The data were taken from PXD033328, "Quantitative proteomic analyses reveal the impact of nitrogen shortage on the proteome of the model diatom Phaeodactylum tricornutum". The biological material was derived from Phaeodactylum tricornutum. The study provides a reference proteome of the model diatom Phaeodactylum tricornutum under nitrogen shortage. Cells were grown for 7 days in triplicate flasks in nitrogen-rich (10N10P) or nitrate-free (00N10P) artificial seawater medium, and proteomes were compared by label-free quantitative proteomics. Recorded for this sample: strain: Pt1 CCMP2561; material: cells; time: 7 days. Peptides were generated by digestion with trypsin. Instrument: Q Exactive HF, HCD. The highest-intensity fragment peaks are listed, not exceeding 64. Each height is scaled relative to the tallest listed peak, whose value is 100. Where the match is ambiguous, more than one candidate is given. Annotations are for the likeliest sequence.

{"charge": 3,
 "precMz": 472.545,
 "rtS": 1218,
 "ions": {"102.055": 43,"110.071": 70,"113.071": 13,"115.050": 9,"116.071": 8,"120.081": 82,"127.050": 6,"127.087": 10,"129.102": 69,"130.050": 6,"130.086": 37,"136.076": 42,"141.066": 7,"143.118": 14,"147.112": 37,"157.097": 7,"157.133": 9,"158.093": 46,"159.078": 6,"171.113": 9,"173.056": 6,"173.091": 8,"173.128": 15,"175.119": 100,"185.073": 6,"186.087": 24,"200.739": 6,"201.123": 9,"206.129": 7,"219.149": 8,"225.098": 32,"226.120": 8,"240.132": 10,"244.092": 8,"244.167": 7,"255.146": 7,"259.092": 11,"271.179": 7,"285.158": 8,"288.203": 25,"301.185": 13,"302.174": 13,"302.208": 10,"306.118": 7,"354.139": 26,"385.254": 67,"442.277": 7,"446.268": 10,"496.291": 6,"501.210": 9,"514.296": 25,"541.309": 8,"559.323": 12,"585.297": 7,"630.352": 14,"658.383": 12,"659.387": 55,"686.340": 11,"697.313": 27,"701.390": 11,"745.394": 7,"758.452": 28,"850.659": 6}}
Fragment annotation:
175.119 y1 +R
288.203 y2 +L
385.254 y3 +P
514.296 y4 +E
686.340 y6 +GD
225.098 b2 +HS
354.139 b3 +E
501.210 b4 +F
158.093 y1-NH3
271.179 y2-NH3
496.291 y4-H2O
173.056 internal DG
102.055 Imm-E
110.071 Imm-H
120.081 Imm-F
Top candidate: HSEFNDGDEPLR
How sure: firm, 99%
Runners-up: nothing close
Modifications: none; Theoretical neutral mass: 1414.6113 Da; Share of listed intensity explained: 45%; Bond coverage: 8 of 11; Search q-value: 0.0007; Taxon: Phaeodactylum tricornutum; Neutral mass: 1414.613 Da